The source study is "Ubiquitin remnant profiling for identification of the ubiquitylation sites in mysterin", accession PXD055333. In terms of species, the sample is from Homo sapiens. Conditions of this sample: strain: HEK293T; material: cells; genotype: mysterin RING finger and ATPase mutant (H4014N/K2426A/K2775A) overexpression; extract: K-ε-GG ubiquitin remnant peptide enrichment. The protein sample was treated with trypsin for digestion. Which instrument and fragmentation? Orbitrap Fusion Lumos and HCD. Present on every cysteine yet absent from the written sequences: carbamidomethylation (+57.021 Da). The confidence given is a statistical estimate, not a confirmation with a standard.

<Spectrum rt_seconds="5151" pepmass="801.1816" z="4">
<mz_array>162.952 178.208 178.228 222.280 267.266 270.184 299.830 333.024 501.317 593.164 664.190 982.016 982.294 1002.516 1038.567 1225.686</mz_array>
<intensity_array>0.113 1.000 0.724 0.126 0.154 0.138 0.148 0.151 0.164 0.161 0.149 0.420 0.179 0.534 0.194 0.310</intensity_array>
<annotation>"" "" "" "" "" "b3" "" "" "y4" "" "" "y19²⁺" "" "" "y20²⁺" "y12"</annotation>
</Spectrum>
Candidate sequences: {"VGLVASQK[+114.0429]NDLDAVALMHPDGSAVVVVLNR": "60%", "another sequence or form": "40%"}
Precursor neutral mass: 3200.697 Da